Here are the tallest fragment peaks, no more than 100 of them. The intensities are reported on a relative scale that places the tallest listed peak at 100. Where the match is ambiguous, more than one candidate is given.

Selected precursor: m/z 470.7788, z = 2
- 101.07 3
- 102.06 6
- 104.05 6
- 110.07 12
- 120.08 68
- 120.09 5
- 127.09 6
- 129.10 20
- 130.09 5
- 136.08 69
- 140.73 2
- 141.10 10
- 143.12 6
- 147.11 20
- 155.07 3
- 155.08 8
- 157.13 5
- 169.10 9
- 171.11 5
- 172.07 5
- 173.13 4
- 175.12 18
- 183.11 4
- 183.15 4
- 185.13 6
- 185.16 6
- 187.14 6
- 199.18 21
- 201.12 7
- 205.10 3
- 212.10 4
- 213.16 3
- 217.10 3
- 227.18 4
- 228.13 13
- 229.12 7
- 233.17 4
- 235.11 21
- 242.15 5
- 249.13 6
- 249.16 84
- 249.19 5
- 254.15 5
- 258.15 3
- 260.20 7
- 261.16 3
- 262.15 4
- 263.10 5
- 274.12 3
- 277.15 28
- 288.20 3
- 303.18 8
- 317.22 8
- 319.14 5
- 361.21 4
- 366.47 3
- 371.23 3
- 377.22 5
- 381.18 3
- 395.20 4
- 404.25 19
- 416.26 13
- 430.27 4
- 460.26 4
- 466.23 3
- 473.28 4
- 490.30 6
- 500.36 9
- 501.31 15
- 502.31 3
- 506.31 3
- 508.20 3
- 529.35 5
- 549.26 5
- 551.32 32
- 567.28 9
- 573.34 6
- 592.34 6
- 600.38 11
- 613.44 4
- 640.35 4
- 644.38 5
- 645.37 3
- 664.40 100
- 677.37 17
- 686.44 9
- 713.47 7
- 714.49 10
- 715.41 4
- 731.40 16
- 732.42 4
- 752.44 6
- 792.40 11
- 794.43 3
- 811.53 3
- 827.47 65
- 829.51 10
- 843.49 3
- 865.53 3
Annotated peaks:
mz,ion
120.08,Imm-F
129.10,y(1)-H2O
130.09,y(1)-NH3
136.08,Imm-Y
143.12,internal GL-CO
147.11,y(1)
171.11,internal GL
217.10,internal FS-H2O
233.17,internal LF-CO
235.11,internal FS
249.16,a(2)
258.15,internal SGL
260.20,y(2)
261.16,internal LF
277.15,b(2)
317.22,y(3)
404.25,y(4)
551.32,y(5)
664.40,y(6)
827.47,y(7)
Proposed peptides:
  IYLFSGLK (99%)
Mods: none
Chemical formula: C47H73N9O11
Monoisotopic mass: 939.5430 Da
Mass error: +0.1 ppm
Bond coverage: 7 of 7
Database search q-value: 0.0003
Observed mass: 939.543 Da

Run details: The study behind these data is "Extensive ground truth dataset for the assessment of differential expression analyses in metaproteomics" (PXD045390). Cleavage enzyme: trypsin. Instrument and fragmentation method: Orbitrap Exploris 480, HCD.